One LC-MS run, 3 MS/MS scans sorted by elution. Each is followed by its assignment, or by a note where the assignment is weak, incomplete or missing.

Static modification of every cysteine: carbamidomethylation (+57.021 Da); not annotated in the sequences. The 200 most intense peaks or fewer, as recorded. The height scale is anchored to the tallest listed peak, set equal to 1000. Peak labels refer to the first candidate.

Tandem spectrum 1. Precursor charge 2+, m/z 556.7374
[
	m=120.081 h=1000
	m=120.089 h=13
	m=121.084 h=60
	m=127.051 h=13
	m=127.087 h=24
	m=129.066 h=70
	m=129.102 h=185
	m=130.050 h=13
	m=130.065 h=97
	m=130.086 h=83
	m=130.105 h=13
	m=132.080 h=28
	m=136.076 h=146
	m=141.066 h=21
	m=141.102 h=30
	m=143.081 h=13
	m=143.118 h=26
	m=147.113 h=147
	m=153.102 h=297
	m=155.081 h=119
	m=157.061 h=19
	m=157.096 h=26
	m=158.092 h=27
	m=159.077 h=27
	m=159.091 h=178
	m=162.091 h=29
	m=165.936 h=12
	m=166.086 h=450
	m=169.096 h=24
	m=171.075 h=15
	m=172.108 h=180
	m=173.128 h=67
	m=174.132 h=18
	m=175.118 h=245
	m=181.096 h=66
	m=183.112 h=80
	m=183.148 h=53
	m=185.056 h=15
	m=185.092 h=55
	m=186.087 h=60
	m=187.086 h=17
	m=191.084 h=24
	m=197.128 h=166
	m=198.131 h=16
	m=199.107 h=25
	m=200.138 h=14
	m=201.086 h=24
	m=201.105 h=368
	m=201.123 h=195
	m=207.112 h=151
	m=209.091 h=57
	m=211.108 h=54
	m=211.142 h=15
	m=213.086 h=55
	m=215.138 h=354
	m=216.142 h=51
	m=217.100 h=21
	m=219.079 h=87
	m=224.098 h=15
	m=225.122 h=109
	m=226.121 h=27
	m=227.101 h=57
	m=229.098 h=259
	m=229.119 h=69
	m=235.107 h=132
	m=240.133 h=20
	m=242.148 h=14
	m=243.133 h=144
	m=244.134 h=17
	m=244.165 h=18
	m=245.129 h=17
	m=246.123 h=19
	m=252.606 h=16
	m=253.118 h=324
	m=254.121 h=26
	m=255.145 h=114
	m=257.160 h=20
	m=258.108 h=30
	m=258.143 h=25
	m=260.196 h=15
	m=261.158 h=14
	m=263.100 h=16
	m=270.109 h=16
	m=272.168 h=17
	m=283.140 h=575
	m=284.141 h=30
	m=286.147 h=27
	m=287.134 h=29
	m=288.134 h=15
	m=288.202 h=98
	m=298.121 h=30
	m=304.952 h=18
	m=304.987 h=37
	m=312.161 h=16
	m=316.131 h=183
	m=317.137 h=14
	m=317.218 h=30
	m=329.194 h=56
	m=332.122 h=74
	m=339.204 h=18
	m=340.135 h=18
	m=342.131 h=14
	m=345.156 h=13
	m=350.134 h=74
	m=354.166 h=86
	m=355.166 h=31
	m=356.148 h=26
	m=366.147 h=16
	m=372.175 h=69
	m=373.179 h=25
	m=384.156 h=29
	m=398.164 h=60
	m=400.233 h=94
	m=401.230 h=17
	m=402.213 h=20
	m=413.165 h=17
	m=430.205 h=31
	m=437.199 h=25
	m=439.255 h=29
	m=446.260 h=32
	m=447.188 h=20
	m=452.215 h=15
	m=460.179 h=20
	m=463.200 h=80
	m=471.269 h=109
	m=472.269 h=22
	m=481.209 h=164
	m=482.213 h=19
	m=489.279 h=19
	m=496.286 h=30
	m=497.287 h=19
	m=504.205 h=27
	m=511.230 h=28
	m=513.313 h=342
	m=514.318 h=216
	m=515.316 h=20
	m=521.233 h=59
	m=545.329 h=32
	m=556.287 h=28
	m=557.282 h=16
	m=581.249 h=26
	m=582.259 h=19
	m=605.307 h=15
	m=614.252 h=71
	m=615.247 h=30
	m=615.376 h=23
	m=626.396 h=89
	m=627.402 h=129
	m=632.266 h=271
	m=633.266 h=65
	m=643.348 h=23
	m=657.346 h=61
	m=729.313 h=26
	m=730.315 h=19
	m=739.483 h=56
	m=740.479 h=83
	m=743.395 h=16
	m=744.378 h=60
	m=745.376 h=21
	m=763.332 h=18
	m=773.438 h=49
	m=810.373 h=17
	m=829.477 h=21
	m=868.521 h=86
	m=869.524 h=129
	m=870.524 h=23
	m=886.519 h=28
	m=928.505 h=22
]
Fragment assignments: 166.086 y1 +F; 253.118 y2 +S; 384.156 y3 +M; 481.209 y4 +P; 763.332 y7 +PGQ; 235.107 b2 +FS; 350.134 b3 +D; 447.188 b4 +P; 504.205 b5 +G; 632.266 b6 +Q; 729.313 b7 +P; 366.147 y3-18; 463.200 y4-18; 217.100 b2-18; 332.122 b3-18; 614.252 b6-18; 615.247 b6-17; 207.112 a2; 270.109 int. DPG; 283.140 int. PGQ; 298.121 int. PMS-18; 316.131 int. PMS; 398.164 int. DPGQ; 511.230 int. PGQPM; 120.081 imm. F; 121.084 imm. F 13C; 254.121 y2 13C; 284.141 int. PGQ 13C; 317.137 int. PMS 13C; 482.213 y4 13C; 633.266 b6 13C; 730.315 b7 13C
Best match: FSDPGQPMSF
Match probability: 99%
Theoretical neutral mass: 1111.4644 Da
Mass error: -3.8 ppm
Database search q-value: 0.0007
Source protein: Nucleosome assembly protein 1-like 4 (Nap1l4, Q78ZA7)
Precursor neutral mass: 1111.460 Da

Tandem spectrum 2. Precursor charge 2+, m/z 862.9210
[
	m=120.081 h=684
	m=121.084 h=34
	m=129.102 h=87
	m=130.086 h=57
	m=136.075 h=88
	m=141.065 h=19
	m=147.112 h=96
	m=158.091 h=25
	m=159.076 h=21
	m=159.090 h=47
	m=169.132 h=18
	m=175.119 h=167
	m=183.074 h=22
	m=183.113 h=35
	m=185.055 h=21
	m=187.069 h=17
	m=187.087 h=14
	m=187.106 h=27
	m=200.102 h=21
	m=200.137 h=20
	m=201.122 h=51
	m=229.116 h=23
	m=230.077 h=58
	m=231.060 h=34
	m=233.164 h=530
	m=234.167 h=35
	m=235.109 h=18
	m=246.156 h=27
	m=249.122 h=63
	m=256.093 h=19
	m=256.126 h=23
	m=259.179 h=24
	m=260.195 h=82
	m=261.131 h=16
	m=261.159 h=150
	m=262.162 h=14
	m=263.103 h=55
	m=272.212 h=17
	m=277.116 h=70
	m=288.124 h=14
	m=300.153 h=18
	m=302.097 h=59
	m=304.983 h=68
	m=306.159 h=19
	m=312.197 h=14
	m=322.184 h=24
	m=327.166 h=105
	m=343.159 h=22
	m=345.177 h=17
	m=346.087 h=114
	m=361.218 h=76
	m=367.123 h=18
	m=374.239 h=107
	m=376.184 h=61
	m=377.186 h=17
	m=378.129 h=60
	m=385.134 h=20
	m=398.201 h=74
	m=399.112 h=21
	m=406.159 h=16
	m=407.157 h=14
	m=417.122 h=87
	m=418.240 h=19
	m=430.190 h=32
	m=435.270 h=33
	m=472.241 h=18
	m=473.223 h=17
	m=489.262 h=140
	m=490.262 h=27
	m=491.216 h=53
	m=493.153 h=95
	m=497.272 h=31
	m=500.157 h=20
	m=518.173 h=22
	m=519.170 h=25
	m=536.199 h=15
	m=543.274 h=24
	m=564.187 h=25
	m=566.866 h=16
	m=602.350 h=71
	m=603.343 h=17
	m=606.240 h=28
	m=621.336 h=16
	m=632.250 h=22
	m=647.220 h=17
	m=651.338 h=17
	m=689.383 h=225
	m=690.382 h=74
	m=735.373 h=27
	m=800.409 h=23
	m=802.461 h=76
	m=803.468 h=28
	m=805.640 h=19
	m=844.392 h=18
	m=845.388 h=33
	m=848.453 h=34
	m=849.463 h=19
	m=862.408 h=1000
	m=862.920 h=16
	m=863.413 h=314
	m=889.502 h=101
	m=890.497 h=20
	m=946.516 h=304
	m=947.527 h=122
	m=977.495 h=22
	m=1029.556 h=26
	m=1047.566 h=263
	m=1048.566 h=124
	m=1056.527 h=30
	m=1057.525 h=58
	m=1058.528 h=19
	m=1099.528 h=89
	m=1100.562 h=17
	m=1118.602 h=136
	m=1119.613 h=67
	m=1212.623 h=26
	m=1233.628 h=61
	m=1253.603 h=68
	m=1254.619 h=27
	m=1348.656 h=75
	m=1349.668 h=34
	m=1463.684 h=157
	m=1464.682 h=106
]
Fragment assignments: 147.112 y1 +K; 376.184 y3 +NN(deam); 489.262 y4 +L; 602.350 y5 +L; 689.383 y6 +S; 946.516 y8 +KE; 1463.684 b13; 129.102 y1-18; 130.086 y1-17; 472.241 y4-17; 800.409 y7-18; 259.179 a3; 862.920 prec^2; 377.186 y3 13C; 490.262 y4 13C; 690.382 y6 13C; 947.527 y8 13C; 1464.682 b13 13C
Best match: KSASM(ox)EEKESLLNN(deam)K
Match probability: 70%
Not ruled out: KSASM(ox)EEKESLLN(deam)NK, 15%
The peaks do not settle the modification site.
Source protein: Regulator of nonsense transcripts 2 (Upf2, A2AT37)
Precursor neutral mass: 1723.827 Da

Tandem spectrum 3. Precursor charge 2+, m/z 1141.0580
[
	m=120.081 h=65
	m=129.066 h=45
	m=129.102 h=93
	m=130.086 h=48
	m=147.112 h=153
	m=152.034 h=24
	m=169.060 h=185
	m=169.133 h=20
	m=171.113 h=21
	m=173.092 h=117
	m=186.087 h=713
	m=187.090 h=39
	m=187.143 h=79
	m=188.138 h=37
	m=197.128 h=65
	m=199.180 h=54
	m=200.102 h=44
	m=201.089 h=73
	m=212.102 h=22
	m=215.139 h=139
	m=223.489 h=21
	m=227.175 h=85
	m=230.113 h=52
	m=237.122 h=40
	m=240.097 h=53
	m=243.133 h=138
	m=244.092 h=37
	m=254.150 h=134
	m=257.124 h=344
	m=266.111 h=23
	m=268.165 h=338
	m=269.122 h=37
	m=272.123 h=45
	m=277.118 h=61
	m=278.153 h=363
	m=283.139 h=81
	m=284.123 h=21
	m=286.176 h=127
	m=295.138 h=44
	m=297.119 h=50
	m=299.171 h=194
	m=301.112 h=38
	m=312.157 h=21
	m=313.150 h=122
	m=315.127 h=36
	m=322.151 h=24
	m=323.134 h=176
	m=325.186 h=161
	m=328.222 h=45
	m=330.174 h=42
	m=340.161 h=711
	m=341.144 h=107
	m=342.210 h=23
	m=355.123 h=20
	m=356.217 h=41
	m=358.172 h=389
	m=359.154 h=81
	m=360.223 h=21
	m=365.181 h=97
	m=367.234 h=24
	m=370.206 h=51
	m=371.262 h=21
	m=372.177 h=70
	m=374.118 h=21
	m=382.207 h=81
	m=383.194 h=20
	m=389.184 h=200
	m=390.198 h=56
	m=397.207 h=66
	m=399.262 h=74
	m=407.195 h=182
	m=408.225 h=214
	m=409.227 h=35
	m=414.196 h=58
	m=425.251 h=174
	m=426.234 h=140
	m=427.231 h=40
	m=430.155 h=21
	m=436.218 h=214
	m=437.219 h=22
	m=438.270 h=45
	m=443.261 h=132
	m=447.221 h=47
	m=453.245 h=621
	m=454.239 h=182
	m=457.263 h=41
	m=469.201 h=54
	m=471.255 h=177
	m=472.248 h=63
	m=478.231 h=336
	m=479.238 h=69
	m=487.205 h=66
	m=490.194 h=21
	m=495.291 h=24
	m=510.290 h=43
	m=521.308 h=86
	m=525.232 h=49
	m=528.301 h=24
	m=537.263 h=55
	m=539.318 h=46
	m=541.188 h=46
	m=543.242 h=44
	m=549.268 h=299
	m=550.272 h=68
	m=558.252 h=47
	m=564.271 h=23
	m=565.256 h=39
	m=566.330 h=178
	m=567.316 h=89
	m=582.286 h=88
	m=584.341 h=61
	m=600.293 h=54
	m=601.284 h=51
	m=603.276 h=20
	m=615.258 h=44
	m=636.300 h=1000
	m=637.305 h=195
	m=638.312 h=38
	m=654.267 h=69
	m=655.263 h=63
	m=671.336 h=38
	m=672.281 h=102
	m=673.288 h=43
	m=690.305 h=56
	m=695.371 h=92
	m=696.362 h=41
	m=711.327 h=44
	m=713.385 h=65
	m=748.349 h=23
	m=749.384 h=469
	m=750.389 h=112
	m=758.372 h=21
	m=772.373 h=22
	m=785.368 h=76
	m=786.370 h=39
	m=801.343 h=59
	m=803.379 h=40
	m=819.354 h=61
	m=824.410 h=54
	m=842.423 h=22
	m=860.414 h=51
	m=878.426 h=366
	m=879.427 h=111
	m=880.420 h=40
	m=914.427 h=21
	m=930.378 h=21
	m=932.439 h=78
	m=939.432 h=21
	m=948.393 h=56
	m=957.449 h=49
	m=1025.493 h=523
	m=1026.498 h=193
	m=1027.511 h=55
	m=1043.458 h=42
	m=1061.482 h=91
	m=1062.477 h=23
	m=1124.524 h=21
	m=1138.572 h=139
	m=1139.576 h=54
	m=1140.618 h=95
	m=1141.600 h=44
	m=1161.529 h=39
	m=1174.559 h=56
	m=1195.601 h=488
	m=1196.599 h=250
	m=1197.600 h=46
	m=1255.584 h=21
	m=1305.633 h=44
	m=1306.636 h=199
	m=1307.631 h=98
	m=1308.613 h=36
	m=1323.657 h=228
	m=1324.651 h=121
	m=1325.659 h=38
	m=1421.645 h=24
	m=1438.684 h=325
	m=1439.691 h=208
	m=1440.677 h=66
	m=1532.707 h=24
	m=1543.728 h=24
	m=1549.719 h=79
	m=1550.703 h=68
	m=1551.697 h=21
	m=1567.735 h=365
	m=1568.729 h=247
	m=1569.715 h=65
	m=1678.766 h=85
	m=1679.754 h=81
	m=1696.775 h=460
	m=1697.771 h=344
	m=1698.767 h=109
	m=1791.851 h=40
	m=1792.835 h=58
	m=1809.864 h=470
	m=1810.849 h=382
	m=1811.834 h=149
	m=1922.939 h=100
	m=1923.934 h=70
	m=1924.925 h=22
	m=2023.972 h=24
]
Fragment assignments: 147.112 y1 +K; 278.153 y2 +M; 407.195 y3 +E; 478.231 y4 +A; 549.268 y5 +A; 636.300 y6 +S; 749.384 y7 +I; 878.426 y8 +E; 1025.493 y9 +F; 1138.572 y10 +L; 1195.601 y11 +G; 1323.657 y12 +Q; 1438.684 y13 +D; 1567.735 y14 +E; 1696.775 y15 +E; 1809.864 y16 +L; 1922.939 y17 +I; 2023.972 y18 +T; 186.087 b2 +GQ; 257.124 b3 +A; 358.172 b4 +T; 471.255 b5 +I; 584.341 b6 +L; 713.385 b7 +E; 842.423 b8 +E; 957.449 b9 +D; 129.102 y1-18; 130.086 y1-17; 389.184 y3-18; 860.414 y8-18; 1306.636 y12-17; 711.327 y13-17^2; 1549.719 y14-18; 1550.703 y14-17; 1678.766 y15-18; 1791.851 y16-18; 1792.835 y16-17; 169.060 b2-17; 240.097 b3-17; 340.161 b4-18; 341.144 b4-17; 453.245 b5-18; 566.330 b6-18; 567.316 b6-17; 695.371 b7-18; 696.362 b7-17; 824.410 b8-18; 939.432 b9-18; 1124.524 b11-18; 330.174 a4; 443.261 a5; 171.113 int. GL; 173.092 int. AT; 187.143 int. TI-28; 197.128 int. TI-18; 199.180 int. IL-28; 200.102 int. QA; 212.102 int. SAA-18; 215.139 int. TI; 227.175 int. IL; 230.113 int. SAA; 243.133 int. LE; 244.092 int. DQ; 268.165 int. ATI-18; 272.123 int. AAE; 277.118 int. FE; 286.176 int. ATI; 299.171 int. QGL; 301.112 int. DQG; 328.222 int. TIL; 356.217 int. ILE; 359.154 int. SAAE; 372.177 int. LEE; 374.118 int. EED; 399.262 int. ATIL; 414.196 int. DQGL; 430.155 int. EDQG; 447.221 int. GLFE; 457.263 int. TILE; 487.205 int. LEED; 120.081 imm. F; 187.090 b2 13C; 479.238 y4 13C; 550.272 y5 13C; 637.305 y6 13C; 638.312 y6 13C2; 750.389 y7 13C; 879.427 y8 13C; 1026.498 y9 13C; 1027.511 y9 13C2; 1139.576 y10 13C; 1196.599 y11 13C; 1197.600 y11 13C2; 1307.631 y12-17 13C; 1324.651 y12 13C; 1325.659 y12 13C2; 1439.691 y13 13C; 1551.697 y14-17 13C; 1568.729 y14 13C; 1697.771 y15 13C; 1698.767 y15 13C2; 1923.934 y17 13C; 1924.925 y17 13C2
Best match: GQATILEEDQGLFEISAAEMK as its M+1 isotope
Match probability: 99%
Theoretical neutral mass: 2279.0991 Da
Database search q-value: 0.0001
Source protein: Beta/gamma crystallin domain-containing protein 3 (Crybg3, Q80W49)
Precursor neutral mass: 2280.101 Da (M+1 peak)

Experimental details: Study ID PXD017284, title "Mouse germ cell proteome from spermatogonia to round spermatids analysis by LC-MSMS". The sample is from Mus musculus. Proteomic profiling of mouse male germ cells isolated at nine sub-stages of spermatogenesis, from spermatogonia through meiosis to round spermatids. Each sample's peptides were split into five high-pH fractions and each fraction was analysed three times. Lysis in urea/thiourea/SDS buffer, DTT reduction, IAM alkylation, trypsin digestion; high-pH reversed-phase fractionation into five fractions; Ultimate 3000 nanoLC with Q Exactive HF data-dependent MS/MS. Sample conditions: material: male germ cells; time: round spermatids; fraction: fraction 1. Proteolysis was carried out with trypsin. Instrument used: Q Exactive HF. Fragmentation used: HCD.